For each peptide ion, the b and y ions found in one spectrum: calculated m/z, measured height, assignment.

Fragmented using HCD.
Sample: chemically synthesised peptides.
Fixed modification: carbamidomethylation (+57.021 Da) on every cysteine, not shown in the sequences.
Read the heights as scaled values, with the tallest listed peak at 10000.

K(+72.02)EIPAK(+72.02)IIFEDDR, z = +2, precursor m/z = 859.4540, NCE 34
175.119 <912> [y1] 290.146 <1555> [y2] 330.166 <5093> [b2]
405.173 <399> [y3] 443.250 <2323> [b3] 534.215 <285> [y4]
554.288 <38> [y8(2+)] 611.340 <52> [b5] 638.333 <960> [y10(2+)]
681.284 <1226> [y5] 694.875 <241> [y11(2+)] 794.368 <1604> [y6]
811.456 <210> [b6] 907.452 <1533> [y7] 924.540 <109> [b7]
1037.624 <39> [b8] 1107.568 <910> [y8] 1178.605 <942> [y9]
1275.658 <10000> [y10] 1388.742 <1195> [y11] 1517.785 <276> [y12]

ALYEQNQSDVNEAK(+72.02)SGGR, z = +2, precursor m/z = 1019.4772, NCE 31
175.119 <587> [y1] 185.128 <2756> [b2] 232.140 <878> [y2]
289.162 <4214> [y3] 348.192 <2808> [b3] 376.194 <10000> [y4]
477.234 <3059> [b4] 576.310 <4678> [y5] 605.293 <1996> [b5]
647.347 <7627> [y6] 717.334 <408> [y13(2+)] 719.336 <2393> [b6]
776.390 <4951> [y7] 781.364 <1638> [y14(2+)] 847.394 <1770> [b7]
890.433 <9917> [y8] 927.417 <470> [y16(2+)] 989.501 <4912> [y9]
1049.453 <1296> [b9] 1104.528 <5107> [y10] 1191.560 <6816> [y11]
1262.565 <101> [b11] 1319.619 <4502> [y12] 1391.607 <717> [b12]
1433.661 <5459> [y13] 1462.645 <111> [b13] 1561.720 <1178> [y14]
1662.761 <76> [b14] 1853.826 <274> [y16]

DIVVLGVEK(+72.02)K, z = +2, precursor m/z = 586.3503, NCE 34
147.113 <557> [y1] 229.118 <10000> [b2] 328.187 <8984> [b3]
347.229 <4558> [y2] 373.226 <343> [y6(2+)] 427.255 <2340> [b4]
476.271 <2057> [y3] 540.339 <135> [b5] 575.340 <1002> [y4]
597.361 <142> [b6] 632.361 <8926> [y5] 745.445 <7529> [y6]
844.514 <5605> [y7] 943.582 <3191> [y8]

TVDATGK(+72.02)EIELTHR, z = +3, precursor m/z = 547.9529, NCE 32
175.119 <4148> [y1] 201.123 <9624> [b2] 263.658 <128> [y4(2+)]
312.178 <3628> [y2] 316.150 <1681> [b3] 328.180 <186> [y5(2+)]
387.187 <2827> [b4] 413.226 <4570> [y3] 449.243 <338> [y7(2+)]
488.235 <1248> [b5] 526.310 <4126> [y4] 545.257 <1390> [b6]
549.301 <1515> [y8(2+)] 577.812 <2874> [y9(2+)] 628.336 <5410> [y10(2+)]
655.352 <7266> [y5] 663.854 <1813> [y11(2+)] 721.368 <6123> [y12(2+)]
745.373 <29> [b7] 768.436 <4858> [y6] 874.415 <99> [b8]
897.479 <10000> [y7] 1097.595 <1387> [y8] 1154.616 <2460> [y9]
1255.664 <266> [y10]

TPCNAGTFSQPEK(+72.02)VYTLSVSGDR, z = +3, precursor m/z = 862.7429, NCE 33
175.119 <2213> [y1] 199.108 <1388> [b2] 347.167 <939> [y3]
434.199 <2559> [y4] 533.268 <1517> [y5] 601.240 <1042> [b6]
620.300 <4753> [y6] 733.384 <3086> [y7] 761.891 <1033> [y13(2+)]
834.432 <4988> [y8] 997.495 <10000> [y9] 1096.563 <4102> [y10]
1296.679 <1655> [y11] 1425.722 <433> [y12] 1522.775 <1864> [y13]

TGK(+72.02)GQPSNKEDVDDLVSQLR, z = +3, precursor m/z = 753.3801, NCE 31
159.076 <907> [b2] 175.119 <3076> [y1] 180.100 <140> [b3(2+)]
288.203 <1028> [y2] 359.193 <6812> [b3] 416.214 <468> [b4]
416.262 <579> [y3] 473.254 <65> [y8(2+)] 503.294 <5034> [y4]
544.273 <2690> [b5] 550.273 <258> [b10(2+)] 602.362 <5127> [y5]
607.786 <782> [b11(2+)] 641.325 <543> [b6] 657.320 <130> [b12(2+)]
708.870 <735> [y12(2+)] 714.834 <337> [b13(2+)] 715.446 <3149> [y6]
765.892 <692> [y13(2+)] 772.347 <1886> [b14(2+)] 809.408 <1210> [y14(2+)]
830.473 <1683> [y7] 842.400 <598> [b8] 857.934 <10000> [y15(2+)]
945.500 <5288> [y8] 950.474 <1918> [y17(2+)] 1044.568 <1685> [y9]
1050.532 <649> [y18(2+)] 1079.043 <792> [y19(2+)] 1159.595 <1209> [y10]
1214.565 <125> [b11] 1288.638 <1683> [y11] 1313.633 <129> [b12]
1416.733 <89> [y12] 1428.660 <140> [b13] 1530.776 <182> [y13]
1543.687 <46> [b14] 1617.808 <130> [y14] 1714.861 <87> [y15]

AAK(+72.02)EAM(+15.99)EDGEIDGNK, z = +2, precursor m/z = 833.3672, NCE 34
143.081 <1095> [b2] 147.113 <1482> [y1] 261.156 <1042> [y2]
318.177 <4670> [y3] 343.198 <10000> [b3] 433.204 <5049> [y4]
472.240 <2264> [b4] 543.277 <808> [b5] 546.288 <2957> [y5]
675.331 <496> [y6] 732.352 <4526> [y7] 847.379 <2859> [y8]
976.422 <3564> [y9] 1120.446 <325> [b10] 1123.457 <2188> [y10]
1194.494 <3967> [y11] 1323.537 <2944> [y12] 1523.653 <307> [y13]